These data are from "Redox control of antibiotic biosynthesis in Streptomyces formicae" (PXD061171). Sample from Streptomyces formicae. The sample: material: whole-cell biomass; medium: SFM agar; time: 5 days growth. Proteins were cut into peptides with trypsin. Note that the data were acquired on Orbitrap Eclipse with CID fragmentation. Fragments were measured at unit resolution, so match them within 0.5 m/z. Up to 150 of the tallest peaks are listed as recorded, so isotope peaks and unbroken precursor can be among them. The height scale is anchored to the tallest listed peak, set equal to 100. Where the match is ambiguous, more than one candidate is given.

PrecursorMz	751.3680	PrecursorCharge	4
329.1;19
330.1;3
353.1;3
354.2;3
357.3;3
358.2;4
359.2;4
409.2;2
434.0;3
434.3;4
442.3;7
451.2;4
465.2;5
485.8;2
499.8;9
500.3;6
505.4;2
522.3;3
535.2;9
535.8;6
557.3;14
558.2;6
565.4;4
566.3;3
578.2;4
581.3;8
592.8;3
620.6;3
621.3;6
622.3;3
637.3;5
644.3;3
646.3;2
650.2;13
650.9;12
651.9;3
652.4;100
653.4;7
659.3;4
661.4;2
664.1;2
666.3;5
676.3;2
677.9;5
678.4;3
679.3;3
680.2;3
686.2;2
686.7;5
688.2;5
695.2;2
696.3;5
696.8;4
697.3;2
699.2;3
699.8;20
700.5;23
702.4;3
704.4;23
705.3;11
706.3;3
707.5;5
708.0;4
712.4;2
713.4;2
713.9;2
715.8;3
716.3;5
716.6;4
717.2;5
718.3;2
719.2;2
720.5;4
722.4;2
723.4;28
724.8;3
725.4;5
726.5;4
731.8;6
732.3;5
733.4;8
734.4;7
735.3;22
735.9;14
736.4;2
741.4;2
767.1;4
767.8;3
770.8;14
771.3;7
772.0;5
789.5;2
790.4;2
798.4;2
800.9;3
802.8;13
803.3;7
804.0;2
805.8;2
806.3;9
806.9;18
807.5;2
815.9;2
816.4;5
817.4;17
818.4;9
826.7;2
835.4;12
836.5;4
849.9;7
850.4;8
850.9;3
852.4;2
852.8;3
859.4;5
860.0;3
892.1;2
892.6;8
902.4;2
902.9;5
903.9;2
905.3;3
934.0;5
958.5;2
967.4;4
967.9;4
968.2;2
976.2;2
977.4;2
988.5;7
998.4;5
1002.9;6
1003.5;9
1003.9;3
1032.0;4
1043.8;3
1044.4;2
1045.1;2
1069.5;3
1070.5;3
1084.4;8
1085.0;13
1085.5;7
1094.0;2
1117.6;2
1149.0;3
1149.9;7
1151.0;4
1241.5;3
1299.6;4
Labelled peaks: y3 329.1, y4 442.3, b1 465.2, b5^2 499.8, b6^2 535.2, y5 557.3, y5 iso1 558.2, b9^2 699.8, y6 704.4, y6 iso1 705.3, b10^2 735.3, y15^2 802.8, b12^2 806.9, y7 817.4, y7 iso1 818.4, b4 835.4, b4 iso1 836.5, b5 998.4, y9 or y19^2 1003.5, b6 1069.5, b8 1299.6
Peptide: [TMTpro]-C[Carbamidomethyl]LEQYADDVAAASWDSVIFDLPGR (firm)
PTMs: a TMTpro tag on the N-terminus and carbamidomethylation on C1
Mass error: -0.8 ppm
Explained intensity: 26%
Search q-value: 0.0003
Order taken from the database: L2-Q4, S13-V17, P22-R24